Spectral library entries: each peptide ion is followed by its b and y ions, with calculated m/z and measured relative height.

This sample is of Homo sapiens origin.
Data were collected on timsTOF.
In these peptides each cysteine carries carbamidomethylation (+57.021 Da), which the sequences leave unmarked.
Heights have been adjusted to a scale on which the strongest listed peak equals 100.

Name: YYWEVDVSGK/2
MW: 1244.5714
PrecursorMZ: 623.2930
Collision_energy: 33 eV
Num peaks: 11
291.166 24 y3
327.134 22 b2
390.235 38 y4
505.262 39 y5
513.213 16 b3
604.330 76 y6
642.256 14 b4
733.373 38 y7
741.324 16 b5
919.452 100 y8
1082.515 29 y9

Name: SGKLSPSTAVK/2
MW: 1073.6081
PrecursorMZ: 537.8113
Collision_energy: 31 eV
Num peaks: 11
273.156 19 b3
317.218 18 y3
418.266 25 y4
473.272 41 b5
505.298 27 y5
657.357 24 b7
689.383 100 y7
758.404 10 b8
829.441 15 b9
928.510 17 b10
930.562 8 y9

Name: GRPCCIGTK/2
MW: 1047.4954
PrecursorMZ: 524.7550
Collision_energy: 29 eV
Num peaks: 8
248.160 76 y2
305.182 95 y3
418.266 86 y4
631.244 61 b5
744.328 100 b6
801.349 48 b7
835.380 65 y7
902.397 81 b8

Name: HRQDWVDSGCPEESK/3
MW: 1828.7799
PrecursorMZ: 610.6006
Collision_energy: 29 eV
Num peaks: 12
295.145 74 y5^2+
362.170 100 b5^2+
363.187 51 y3
411.704 71 b6^2+
469.217 59 b7^2+
512.733 65 b8^2+
589.283 64 y5
621.259 36 b10^2+
723.332 25 b5
806.335 59 y7
1008.394 39 y9
1081.481 22 b9

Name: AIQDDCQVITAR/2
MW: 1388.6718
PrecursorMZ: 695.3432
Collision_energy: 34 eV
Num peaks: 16
246.156 27 y2
313.187 56 b3
347.204 18 y3
428.214 34 b4
460.288 55 y4
543.241 26 b5
559.356 22 y5
687.415 33 y6
703.272 16 b6
831.330 14 b7
847.445 15 y7
930.399 44 b8
962.472 100 y8
1043.483 32 b9
1077.499 30 y9
1205.558 41 y10

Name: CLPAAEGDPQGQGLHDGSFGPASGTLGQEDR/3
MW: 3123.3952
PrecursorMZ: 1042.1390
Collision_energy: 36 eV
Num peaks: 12
442.212 59 b4
642.292 44 b6
814.340 100 b8
823.865 26 b16^2+
865.890 54 y17^2+
875.422 26 y8
1043.483 70 y21^2+
1046.463 48 b21^2+
1306.584 49 y26^2+
1342.103 47 y27^2+
1426.148 71 y29^2+
1478.687 23 y15

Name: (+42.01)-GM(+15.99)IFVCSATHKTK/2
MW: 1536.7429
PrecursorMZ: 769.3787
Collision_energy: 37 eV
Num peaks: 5
606.296 100 b5
772.431 94 y7
924.395 48 b8
1162.502 56 b10
1391.645 49 b12

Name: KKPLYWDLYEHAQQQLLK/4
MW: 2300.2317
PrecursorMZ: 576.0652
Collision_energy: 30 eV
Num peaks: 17
373.281 27 y3
467.334 26 b4
483.280 95 y8^2+
522.797 100 b8^2+
547.801 59 y9^2+
629.333 70 y10^2+
629.398 23 y5
630.397 29 b5
685.875 77 y11^2+
743.388 77 y12^2+
757.457 38 y6
828.494 18 y7
836.428 78 y13^2+
836.928 29 b13^2+
931.504 36 b7
965.553 55 y8
1094.595 48 y9

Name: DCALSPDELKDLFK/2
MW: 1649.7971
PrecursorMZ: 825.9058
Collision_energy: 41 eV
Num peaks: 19
276.065 70 b2
294.181 22 y2
347.102 68 b3
407.265 53 y3
460.186 100 b4
522.292 20 y4
547.218 49 b5
650.387 82 y5
763.471 22 y6
892.514 41 y7
1001.424 22 b9
1007.541 33 y8
1104.594 56 y9
1191.626 77 y10
1244.546 35 b11
1304.710 26 y11
1357.630 40 b12
1375.747 22 y12
1504.699 48 b13